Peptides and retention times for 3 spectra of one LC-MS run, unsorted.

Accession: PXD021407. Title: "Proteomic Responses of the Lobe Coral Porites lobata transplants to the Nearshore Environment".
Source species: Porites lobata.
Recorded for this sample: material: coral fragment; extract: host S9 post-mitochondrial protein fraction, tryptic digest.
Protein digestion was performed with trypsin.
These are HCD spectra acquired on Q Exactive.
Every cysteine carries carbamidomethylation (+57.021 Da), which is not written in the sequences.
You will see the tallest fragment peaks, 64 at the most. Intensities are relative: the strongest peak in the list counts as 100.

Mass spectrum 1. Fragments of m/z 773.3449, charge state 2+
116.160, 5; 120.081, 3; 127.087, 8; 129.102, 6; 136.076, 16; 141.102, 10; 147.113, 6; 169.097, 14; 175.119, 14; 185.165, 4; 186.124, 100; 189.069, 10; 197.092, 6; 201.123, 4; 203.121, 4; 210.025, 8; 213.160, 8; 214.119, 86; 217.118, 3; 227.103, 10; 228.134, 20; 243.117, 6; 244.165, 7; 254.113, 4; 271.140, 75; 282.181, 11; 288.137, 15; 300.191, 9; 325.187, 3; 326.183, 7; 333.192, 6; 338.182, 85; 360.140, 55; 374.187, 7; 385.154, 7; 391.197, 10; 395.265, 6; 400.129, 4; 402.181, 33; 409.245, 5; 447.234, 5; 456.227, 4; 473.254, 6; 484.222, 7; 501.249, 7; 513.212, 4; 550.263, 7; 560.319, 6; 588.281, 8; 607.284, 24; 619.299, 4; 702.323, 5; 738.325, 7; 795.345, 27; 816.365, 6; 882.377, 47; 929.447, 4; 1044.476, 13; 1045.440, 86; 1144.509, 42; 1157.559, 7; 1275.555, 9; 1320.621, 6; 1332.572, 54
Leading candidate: NVGMVYSGMGPDYR - 99%
Ions assigned:
| m/z | ion |
|---|---|
| 175.119 | y1 |
| 338.182 | y2 |
| 550.263 | y4 |
| 607.284 | y5 |
| 738.325 | y6 |
| 795.345 | y7 |
| 882.377 | y8 |
| 1045.440 | y9 |
| 1144.509 | y10 |
| 1275.555 | y11 |
| 1332.572 | y12 |
| 214.119 | b2 |
| 271.140 | b3 |
| 402.181 | b4 |
| 501.249 | b5 |
| 197.092 | b2-NH3 |
| 254.113 | b3-NH3 |
| 385.154 | b4-NH3 |
| 484.222 | b5-NH3 |
| 186.124 | a2 |
| 374.187 | a4 |
| 473.254 | a5 |
| 189.069 | int GM |
| 288.137 | int VGM |
| 136.076 | Imm-Y |
Eluted at 52.9 min

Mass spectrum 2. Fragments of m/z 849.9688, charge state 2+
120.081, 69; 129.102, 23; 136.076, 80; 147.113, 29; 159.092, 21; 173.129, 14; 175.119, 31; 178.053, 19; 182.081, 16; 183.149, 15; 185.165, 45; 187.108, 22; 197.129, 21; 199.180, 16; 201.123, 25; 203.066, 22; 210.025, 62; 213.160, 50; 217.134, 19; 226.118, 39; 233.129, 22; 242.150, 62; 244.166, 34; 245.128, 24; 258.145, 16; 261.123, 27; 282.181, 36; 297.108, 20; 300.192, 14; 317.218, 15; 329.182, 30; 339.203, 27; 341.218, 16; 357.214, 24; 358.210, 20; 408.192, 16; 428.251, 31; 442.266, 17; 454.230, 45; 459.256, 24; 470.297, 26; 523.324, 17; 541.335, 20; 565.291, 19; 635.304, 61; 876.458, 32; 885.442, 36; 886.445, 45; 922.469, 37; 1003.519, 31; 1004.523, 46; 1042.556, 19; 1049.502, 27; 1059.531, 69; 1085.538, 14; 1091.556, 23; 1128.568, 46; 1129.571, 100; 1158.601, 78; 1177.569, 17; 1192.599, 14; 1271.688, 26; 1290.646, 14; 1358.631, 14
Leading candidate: VSIQIVGDDLTVTNPK - 99%
Ions assigned:
| m/z | ion |
|---|---|
| 147.113 | y1 |
| 244.166 | y2 |
| 358.210 | y3 |
| 459.256 | y4 |
| 1059.531 | y10 |
| 1158.601 | y11 |
| 1271.688 | y12 |
| 187.108 | b2 |
| 300.192 | b3 |
| 428.251 | b4 |
| 541.335 | b5 |
| 129.102 | y1-H2O |
| 282.181 | b3-H2O |
| 523.324 | b5-H2O |
| 329.182 | int SIQ |
| 341.218 | int QIV |
| 442.266 | int SIQI |
Eluted at 68.0 min

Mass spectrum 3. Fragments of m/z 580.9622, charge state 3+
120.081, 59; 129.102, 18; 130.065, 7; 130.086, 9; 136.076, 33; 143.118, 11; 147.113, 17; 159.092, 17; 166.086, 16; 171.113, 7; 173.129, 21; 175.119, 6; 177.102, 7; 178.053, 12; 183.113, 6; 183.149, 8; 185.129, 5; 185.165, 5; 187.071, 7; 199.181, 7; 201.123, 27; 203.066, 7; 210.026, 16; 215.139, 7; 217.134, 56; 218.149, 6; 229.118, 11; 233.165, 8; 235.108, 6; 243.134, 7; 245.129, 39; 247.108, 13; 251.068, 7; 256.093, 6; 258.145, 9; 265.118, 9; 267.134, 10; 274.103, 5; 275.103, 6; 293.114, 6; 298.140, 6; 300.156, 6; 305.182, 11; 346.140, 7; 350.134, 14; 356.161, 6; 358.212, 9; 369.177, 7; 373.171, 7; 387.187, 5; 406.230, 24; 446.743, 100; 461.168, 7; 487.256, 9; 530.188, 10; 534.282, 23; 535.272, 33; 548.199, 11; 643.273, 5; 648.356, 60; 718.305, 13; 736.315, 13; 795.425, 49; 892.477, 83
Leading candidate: EYADSLGIPFLETSAK - 99%
Ions assigned:
| m/z | ion |
|---|---|
| 147.113 | y1 |
| 218.149 | y2 |
| 305.182 | y3 |
| 406.230 | y4 |
| 535.272 | y5 |
| 648.356 | y6 |
| 795.425 | y7 |
| 892.477 | y8 |
| 446.743 | y8 2+ |
| 293.114 | b2 |
| 736.315 | b7 |
| 129.102 | y1-H2O |
| 130.086 | y1-NH3 |
| 201.123 | y2-NH3 |
| 275.103 | b2-H2O |
| 346.140 | b3-H2O |
| 461.168 | b4-H2O |
| 548.199 | b5-H2O |
| 718.305 | b7-H2O |
| 265.118 | a2 |
| 143.118 | int LG-CO |
| 171.113 | int LG |
| 187.071 | int AD |
| 203.066 | int DS |
| 215.139 | int LE-CO |
| 217.134 | int PF-CO |
| 235.108 | int YA |
| 243.134 | int LE |
| 245.129 | int PF |
| 256.093 | int ADS-H2O |
| 258.145 | int SLG |
| 274.103 | int ADS |
| 350.134 | int YAD |
| 358.212 | int IPF |
| 373.171 | int DSLG |
| 387.187 | int ADSL |
| 487.256 | int PFLE |
| 120.081 | Imm-F |
| 136.076 | Imm-Y |
Eluted at 78.9 min